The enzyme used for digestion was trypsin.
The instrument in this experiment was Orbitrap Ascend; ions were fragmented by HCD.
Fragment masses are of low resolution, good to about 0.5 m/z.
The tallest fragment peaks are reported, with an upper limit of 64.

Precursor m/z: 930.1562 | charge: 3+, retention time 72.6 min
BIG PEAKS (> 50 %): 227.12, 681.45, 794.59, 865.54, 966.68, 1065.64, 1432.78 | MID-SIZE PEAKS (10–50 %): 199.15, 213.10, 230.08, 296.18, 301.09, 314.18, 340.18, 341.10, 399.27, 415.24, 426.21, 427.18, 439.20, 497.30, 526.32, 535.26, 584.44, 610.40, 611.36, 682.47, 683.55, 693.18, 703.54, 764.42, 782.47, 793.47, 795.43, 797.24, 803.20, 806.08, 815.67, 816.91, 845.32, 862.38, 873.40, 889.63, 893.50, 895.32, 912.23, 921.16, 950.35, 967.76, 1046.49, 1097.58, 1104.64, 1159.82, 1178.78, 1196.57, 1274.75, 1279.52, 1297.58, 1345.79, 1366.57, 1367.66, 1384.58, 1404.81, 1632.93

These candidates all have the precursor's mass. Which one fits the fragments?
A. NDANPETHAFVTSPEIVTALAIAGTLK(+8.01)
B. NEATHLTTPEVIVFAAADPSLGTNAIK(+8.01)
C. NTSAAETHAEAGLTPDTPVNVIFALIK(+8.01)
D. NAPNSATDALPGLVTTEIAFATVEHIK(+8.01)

NDANPETHAFVTSPEIVTALAIAGTLK(+8.01), choice A. Per candidate, the matched b and y ions number 24 for A, 4 for B, 1 for C and 3 for D.

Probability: 99%
Ion assignments: b2-NH3 at 213.10; b2 at 230.08; b3 at 301.09; b4 at 415.24; y4 at 426.21; y5 at 497.30; y6 at 610.40; y6 M+1 at 611.36; y7 at 681.45; y7 M+1 at 682.47; b13++ at 693.18; y8 at 794.59; y8 M+1 at 795.43; b15++ at 806.08; b16++ or b8-NH3 at 862.38; y9 at 865.54; b17++ at 912.23; b9 at 950.35; y10 at 966.68; y10 M+1 at 967.76; y11 at 1065.64; b10 at 1097.58; y12 at 1178.78; b11 at 1196.57; b12-H2O at 1279.52; b12 at 1297.58; b13-H2O at 1366.57; b13-H2O M+1 at 1367.66; b13 at 1384.58; y14 at 1404.81